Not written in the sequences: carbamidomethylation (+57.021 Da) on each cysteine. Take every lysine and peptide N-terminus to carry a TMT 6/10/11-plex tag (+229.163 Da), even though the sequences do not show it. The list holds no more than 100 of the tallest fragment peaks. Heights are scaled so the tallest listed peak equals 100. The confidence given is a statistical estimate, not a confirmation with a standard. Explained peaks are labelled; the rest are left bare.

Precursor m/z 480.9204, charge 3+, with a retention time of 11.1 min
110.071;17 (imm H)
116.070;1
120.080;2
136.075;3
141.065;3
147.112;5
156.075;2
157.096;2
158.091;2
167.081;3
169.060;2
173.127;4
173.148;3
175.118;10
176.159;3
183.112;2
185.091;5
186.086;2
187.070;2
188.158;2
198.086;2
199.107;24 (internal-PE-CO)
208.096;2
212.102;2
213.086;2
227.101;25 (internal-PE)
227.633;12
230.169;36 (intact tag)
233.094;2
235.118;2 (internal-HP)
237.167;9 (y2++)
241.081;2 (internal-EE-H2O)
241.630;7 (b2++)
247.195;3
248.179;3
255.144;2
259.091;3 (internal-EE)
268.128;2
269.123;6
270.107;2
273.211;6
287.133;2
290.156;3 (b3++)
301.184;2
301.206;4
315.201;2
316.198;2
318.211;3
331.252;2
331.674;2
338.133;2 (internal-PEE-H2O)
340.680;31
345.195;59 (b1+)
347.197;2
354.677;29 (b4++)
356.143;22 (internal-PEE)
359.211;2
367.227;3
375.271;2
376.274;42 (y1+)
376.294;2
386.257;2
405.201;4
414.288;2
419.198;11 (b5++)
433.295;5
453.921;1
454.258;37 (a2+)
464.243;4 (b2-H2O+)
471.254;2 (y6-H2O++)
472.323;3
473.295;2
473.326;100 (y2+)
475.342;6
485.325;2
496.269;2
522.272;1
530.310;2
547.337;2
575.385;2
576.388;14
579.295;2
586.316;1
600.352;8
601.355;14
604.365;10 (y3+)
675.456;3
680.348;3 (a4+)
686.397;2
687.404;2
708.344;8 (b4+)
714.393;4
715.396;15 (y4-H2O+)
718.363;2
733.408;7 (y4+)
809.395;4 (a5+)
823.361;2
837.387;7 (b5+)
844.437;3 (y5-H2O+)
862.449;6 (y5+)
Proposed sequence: DHPEEMPK
Est. probability: 0.99
Alternatives: n/a
Modifications: only the fixed ones; Calculated monoisotopic mass: 1439.7484 Da; Share of listed intensity explained: 66%; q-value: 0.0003; Order not fixed by the main ion series: none

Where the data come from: Enzyme used for proteolysis: trypsin. Fragmentation: HCD.